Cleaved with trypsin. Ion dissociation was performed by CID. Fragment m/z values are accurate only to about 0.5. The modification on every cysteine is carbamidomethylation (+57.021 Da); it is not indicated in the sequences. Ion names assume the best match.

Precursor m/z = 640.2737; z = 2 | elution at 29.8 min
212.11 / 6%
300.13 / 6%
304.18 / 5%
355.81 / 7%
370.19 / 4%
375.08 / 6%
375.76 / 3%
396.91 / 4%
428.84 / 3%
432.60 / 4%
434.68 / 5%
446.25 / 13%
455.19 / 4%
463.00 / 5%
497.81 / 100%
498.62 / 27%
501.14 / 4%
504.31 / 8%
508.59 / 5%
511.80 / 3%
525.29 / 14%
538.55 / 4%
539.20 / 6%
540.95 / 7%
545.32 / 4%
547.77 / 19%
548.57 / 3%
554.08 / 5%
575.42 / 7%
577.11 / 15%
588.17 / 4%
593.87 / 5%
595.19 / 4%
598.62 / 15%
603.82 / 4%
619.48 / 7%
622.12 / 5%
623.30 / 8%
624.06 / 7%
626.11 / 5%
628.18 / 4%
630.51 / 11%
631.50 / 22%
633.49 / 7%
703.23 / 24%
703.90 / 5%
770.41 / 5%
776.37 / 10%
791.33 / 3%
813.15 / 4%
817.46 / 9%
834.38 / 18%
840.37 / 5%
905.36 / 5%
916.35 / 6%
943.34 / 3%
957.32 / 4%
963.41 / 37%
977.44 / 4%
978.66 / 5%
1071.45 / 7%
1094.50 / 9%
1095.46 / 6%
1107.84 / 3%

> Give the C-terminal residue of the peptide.
Arginine (R)

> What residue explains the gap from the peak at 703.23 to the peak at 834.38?
The separation is 131.15, consistent with methionine (M) at residue mass 131.04.

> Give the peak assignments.
| m/z | ion |
|---|---|
| 300.13 | b(3)-NH3 |
| 304.18 | y(2) |
| 375.08 | y(3) |
| 446.25 | b(4) |
| 504.31 | y(4) |
| 547.77 | y(9)++ |
| 577.11 | b(5) |
| 631.50 | precursor-H2O++ |
| 703.23 | y(6) |
| 776.37 | b(7) |
| 817.46 | y(7)-NH3 |
| 834.38 | y(7) |
| 905.36 | b(8) |
| 963.41 | y(8) |
| 1094.50 | y(9) |
| 1095.46 | y(9) isotope |

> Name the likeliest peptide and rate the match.
NAMEMQAEAER
Conf.: 99%

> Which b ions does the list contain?
b4, b5, b7 and b8.

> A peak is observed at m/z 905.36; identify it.
m/z 905.36 is labelled b(8), which refers to the first 8 residues (NAMEMQAE), charge 1+.

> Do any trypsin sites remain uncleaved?
Missed sites: 0.

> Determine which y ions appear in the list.
y2, y3, y4, y6, y7, y8 and y9.